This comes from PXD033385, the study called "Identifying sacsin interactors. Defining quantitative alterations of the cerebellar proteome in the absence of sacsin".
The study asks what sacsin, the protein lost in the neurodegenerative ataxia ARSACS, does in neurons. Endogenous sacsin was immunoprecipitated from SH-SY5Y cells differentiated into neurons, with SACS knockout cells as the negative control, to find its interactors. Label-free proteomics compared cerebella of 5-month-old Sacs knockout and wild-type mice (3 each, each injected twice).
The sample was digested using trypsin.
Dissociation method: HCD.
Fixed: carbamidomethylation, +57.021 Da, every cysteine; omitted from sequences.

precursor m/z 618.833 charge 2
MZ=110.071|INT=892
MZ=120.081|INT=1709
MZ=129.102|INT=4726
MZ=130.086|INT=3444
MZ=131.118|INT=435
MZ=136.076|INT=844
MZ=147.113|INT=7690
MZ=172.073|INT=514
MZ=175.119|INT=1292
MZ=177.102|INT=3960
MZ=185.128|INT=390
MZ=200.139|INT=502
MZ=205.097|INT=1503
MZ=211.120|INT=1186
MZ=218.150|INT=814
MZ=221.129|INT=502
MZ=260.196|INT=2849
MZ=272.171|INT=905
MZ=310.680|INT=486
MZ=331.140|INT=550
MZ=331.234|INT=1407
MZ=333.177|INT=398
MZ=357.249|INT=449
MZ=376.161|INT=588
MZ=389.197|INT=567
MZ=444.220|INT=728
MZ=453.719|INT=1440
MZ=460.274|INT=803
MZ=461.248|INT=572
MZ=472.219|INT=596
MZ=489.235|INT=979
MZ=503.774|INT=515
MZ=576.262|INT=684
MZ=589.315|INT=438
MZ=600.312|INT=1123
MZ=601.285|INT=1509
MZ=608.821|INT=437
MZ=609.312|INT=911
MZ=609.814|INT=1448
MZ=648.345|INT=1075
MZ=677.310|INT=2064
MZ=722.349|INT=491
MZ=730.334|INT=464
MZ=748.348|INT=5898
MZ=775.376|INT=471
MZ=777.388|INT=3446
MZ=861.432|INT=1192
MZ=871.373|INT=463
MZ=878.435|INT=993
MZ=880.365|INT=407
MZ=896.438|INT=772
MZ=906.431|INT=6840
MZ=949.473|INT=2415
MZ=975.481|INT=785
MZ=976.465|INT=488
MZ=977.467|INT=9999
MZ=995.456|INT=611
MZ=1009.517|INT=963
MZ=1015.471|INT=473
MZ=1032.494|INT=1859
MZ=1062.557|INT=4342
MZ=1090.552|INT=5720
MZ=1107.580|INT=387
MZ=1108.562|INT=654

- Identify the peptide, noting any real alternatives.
  ARLSGYEEALK
ID confidence: firm, 99%

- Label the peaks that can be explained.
  977.467 is b9+, 147.113 is y1+, 906.431 is b8+, 1090.552 is b10+, 129.102 is y1-H2O+, 1062.557 is a10+, 777.388 is b7+, 130.086 is y1-NH3+, 260.196 is y2+, 949.473 is a9+, 453.719 is b8++, 331.234 is y3+, 211.120 is b2-NH3+, 648.345 is b6+, 878.435 is a8+, 489.235 is b9++, 1009.517 is y9+, 136.076 is imm(Y), 460.274 is y4+, 896.438 is y8+, 389.197 is b7++, 589.315 is y5+, 185.128 is internal-AL
Probably co-isolated: GFGNIATNEDAK, charge 2, m/z 618.79; its peaks: 205.097 is b2+, 218.150 is y2+, 333.177 is y3+, 376.161 is b4+, 576.262 is y5+, 677.310 is y6+, 748.348 is y7+, 775.376 is b8+, 861.432 is y8+, 1032.494 is y10+